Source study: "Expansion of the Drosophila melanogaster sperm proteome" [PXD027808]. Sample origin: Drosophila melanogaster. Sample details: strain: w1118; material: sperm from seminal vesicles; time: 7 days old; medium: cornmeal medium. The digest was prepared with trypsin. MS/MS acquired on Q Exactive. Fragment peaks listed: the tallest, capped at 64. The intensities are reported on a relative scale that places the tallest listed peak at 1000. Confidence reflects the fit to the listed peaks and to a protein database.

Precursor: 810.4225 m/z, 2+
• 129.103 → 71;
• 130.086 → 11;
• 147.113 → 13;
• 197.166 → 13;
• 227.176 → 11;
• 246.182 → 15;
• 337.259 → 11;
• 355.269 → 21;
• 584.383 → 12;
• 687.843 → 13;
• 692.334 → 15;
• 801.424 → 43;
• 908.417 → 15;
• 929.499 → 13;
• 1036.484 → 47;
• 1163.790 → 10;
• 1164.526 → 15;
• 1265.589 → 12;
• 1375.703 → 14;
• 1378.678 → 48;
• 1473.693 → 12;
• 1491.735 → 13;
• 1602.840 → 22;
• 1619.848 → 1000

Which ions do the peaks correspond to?
1619.848 = p; 129.103 = y(1)-H2O; 1378.678 = y(12); 1036.484 = y(9); 801.424 = p-H2O(2+); 355.269 = b(3); 692.334 = y(6); 246.182 = y(2); 1164.526 = y(10); 908.417 = y(8); 147.113 = y(1); 1491.735 = y(13); 687.843 = b(12)(2+); 584.383 = b(5); 1265.589 = y(11); 337.259 = b(3)-H2O; 130.086 = y(1)-NH3

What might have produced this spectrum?
KLLTQQTDSC[Carbamidomethyl]QAVK, probability 99%

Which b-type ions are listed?
b3, b5 and b12.

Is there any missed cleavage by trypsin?
1, after K1.

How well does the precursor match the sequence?
A theoretical m/z of 810.4247 puts the error at -2.7 ppm.